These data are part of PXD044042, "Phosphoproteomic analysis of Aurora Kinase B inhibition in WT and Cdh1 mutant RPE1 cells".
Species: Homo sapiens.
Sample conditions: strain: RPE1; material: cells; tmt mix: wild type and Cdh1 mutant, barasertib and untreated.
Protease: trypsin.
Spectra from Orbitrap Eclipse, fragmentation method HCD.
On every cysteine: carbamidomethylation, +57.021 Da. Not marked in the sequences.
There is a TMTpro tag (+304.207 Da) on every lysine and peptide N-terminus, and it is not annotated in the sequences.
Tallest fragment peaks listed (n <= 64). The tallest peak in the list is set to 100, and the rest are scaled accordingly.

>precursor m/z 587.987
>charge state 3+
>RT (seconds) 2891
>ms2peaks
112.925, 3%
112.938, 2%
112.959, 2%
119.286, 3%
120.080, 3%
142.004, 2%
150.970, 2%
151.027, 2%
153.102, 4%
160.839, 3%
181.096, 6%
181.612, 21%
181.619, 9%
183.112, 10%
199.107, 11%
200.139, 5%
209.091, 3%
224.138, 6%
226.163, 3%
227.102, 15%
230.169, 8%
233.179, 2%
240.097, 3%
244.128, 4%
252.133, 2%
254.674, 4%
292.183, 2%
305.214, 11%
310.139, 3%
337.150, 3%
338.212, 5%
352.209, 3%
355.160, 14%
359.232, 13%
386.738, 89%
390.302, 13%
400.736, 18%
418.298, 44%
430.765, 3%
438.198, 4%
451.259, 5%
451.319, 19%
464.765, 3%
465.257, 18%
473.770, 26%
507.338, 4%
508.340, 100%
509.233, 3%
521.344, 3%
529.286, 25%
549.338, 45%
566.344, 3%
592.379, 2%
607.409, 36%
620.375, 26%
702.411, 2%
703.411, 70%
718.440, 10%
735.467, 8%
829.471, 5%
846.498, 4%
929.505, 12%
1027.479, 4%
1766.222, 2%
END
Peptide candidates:
* IMAT(ph)PEQVGK (confident, 99%)
Mods: phosphorylation on T4 | Calculated monoisotopic mass: 1760.9393 Da | Intensity explained: 58% | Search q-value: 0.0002 | Taxon: Homo sapiens | Precursor neutral mass: 1760.939 Da | Order not fixed by the main ion series: T4-E6
Annotation: 199.107 (int(PE-CO)); 209.091 (int(PE-H2O)); 226.163 (y1++); 227.102 (int(PE)); 254.674 (y2++); 305.214 (intact tag); 337.150 (int(PEQ-H2O)); 355.160 (int(PEQ)); 390.302 (a1); 418.298 (b1); 451.319 (y1); 508.340 (y2); 521.344 (a2); 549.338 (b2); 592.379 (a3); 607.409 (y3); 620.375 (b3); 703.411 (b4-H3PO4); 718.440 (y4-NH3); 735.467 (y4); 846.498 (y5-H2O); 929.505 (b6-H3PO4); 1027.479 (b6)